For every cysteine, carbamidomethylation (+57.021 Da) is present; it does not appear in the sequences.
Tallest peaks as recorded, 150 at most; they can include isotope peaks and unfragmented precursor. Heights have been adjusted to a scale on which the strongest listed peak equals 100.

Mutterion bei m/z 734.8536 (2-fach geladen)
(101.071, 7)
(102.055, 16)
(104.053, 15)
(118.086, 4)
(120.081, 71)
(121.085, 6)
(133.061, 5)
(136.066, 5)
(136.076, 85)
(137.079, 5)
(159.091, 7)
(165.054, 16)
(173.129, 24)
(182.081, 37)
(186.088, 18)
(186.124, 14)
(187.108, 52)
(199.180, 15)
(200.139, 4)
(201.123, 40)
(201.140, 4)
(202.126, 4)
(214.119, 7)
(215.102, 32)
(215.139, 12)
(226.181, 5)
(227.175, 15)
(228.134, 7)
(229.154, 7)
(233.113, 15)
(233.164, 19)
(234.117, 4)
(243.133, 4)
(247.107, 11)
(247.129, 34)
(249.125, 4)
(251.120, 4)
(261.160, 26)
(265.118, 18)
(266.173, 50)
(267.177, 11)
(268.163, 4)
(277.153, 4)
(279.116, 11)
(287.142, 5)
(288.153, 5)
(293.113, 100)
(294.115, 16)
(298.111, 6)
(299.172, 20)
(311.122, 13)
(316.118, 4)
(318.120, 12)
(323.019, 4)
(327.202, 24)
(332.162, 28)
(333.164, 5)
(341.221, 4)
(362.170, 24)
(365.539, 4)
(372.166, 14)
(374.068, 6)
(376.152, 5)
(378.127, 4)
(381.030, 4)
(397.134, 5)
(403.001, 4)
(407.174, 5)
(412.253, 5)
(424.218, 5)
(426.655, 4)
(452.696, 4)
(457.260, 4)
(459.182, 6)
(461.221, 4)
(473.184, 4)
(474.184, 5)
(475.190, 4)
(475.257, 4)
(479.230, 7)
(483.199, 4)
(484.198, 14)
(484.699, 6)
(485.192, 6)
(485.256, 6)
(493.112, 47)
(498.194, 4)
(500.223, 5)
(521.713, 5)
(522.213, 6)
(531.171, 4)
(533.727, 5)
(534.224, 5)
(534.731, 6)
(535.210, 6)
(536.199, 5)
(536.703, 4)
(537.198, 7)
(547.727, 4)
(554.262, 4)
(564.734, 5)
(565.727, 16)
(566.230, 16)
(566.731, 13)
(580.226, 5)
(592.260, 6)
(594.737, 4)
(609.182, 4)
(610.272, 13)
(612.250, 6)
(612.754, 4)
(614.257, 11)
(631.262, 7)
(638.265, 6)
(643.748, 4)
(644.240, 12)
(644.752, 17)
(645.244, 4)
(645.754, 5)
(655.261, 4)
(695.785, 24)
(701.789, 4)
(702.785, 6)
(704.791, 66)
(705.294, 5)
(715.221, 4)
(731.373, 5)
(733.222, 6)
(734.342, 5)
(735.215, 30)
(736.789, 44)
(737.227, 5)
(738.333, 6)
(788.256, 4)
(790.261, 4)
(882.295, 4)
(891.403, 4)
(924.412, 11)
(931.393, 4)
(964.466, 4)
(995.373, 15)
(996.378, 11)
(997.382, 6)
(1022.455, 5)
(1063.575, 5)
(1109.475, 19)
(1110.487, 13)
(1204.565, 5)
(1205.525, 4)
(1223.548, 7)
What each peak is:
247.13	y2 +LD
731.37	y6
201.12	b2 +SL
332.16	b3 +M
479.23	b4 +F
610.27	b5 +M
738.33	b6 +Q
924.41	b7 +W
461.22	b4-H2O
592.26	b5-H2O
1204.57	b10-H2O
173.13	a2
101.07	imm(Q)
104.05	imm(M)
120.08	imm(F)
159.09	imm(W)
121.09	imm(F) isotope
202.13	b2 isotope
333.16	b3 isotope
Call: SLMFMQWGQLLD, 90%
Modifications: none
Chemical formula: C67H101N15O18S2
Monoisotopic mass: 1467.6890 Da
Matched intensity: 17%
Bond coverage: 7 of 11
Protein: Myeloperoxidase (MPO, P05164)
Position in protein: 249-260
Species: Homo sapiens
Observed mass: 1467.693 Da
Specificity: one end was not made by the enzyme
Order taken from the database: S1-L2, G8-L10, L11-D12

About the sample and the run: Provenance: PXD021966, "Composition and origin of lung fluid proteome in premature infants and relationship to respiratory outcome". Sample origin: Homo sapiens. Experimental condition: material: tracheal aspirate; clinical group: intubated premature infant with lung injury. The enzyme used for digestion was trypsin. The instrument in this experiment was Q Exactive; ions were fragmented by HCD.